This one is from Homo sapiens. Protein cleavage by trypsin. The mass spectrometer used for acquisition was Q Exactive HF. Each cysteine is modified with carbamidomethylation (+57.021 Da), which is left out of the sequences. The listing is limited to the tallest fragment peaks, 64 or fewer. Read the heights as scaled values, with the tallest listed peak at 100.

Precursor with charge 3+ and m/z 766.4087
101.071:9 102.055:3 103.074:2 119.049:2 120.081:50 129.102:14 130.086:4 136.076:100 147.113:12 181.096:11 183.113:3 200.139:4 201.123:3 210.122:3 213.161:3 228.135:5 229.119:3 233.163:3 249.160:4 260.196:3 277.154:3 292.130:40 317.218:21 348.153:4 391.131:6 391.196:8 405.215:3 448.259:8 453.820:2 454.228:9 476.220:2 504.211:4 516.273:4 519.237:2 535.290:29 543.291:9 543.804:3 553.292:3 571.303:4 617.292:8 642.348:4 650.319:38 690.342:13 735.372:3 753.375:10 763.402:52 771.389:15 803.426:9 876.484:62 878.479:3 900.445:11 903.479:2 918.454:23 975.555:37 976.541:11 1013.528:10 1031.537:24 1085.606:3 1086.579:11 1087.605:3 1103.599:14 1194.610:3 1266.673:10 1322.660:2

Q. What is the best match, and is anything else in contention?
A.
1. EVKDVAEFLYQVLIDSMGLK | 0.99

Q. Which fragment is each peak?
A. y1 (147.113) | y2 (260.196) | y3 (317.218) | y4 (448.259) | y5 (535.290) | y6 (650.319) | y7 (763.402) | y8 (876.484) | y9 (975.555) | y11 (1266.673) | b2 (229.119) | b5 (571.303) | b6 (642.348) | b7 (771.389) | b8 (918.454) | b9 (1031.537) | b9^2 (516.273) | b10 (1194.610) | b11 (1322.660) | y1-H2O (129.102) | y1-NH3 (130.086) | y10-H2O (1085.606) | y10-NH3 (1086.579) | b4-H2O (454.228) | b5-H2O (553.292) | b5-H2O^2 (277.154) | b7-H2O (753.375) | b8-H2O (900.445) | b9-H2O (1013.528) | a1 (102.055) | a2 (201.123) | QV-CO internal (200.139) | VL internal (213.161) | QV internal (228.135) | YQ internal (292.130) | AEF internal (348.153) | DSMG internal (391.131) | YQV internal (391.196) | LYQ internal (405.215) | immonium Q (101.071) | immonium F (120.081) | immonium Y (136.076)

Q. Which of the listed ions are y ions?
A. y1, y2, y3, y4, y5, y6, y7, y8, y9 and y11.

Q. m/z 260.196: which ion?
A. The ion y2 gives the peak at m/z 260.196; it corresponds to the last 2 residues (LK), charge 1+.

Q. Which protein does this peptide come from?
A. Signal recognition particle receptor subunit beta (SRPRB, Q9Y5M8), residues 151 to 170.

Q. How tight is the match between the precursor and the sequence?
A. That is an error of +0.8 ppm, since the calculated m/z is 766.4081.